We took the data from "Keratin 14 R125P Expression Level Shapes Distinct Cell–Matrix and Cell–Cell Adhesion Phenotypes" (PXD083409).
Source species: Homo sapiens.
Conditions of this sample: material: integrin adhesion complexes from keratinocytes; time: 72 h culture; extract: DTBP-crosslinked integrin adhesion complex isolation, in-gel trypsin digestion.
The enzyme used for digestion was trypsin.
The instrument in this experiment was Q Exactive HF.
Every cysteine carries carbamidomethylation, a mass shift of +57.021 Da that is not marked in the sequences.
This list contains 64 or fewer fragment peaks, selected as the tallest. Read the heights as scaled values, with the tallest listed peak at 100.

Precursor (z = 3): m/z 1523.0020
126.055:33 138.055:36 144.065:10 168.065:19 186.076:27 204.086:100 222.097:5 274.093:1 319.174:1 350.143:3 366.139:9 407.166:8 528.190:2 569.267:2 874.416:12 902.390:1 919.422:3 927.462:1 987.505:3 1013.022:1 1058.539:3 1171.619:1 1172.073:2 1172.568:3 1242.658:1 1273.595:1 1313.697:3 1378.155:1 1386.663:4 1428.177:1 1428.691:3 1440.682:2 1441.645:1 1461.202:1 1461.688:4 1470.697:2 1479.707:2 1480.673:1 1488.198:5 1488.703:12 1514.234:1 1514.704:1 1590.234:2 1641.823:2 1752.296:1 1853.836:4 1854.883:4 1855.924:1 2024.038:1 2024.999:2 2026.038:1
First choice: NISDGFDGIPDNVDAALALPAHSYSGR carrying about 1794 Da of N-glycan of unsettled composition, taking the precursor as the M+1 isotope peak
Probability correct: 90%
Observed mass: 4565.984 Da
Assignments: 204.09 (HexNAc), 138.06 (HexNAc fragment), 186.08 (HexNAc-H2O), 168.07 (HexNAc-2H2O), 874.42 (y8), 1488.70 (Y1++ isotope), 144.07 (HexNAc fragment), 366.14 (HexHexNAc), 1488.20 (Y1++), 1386.66 (Y0++), 1313.70 (y13), 987.51 (y9), 1172.57 (y23++ isotope), 919.42 (b9), 1058.54 (y10), 528.19 (Hex2HexNAc), 569.27 (y5), 1641.82 (y16), 1172.07 (y23++), 927.46 (y18++), 902.39 (b9-NH3), 1441.65 (b14-H2O), 319.17 (y3), 2024.04 (y20), 1171.62 (y11), 1242.66 (y12)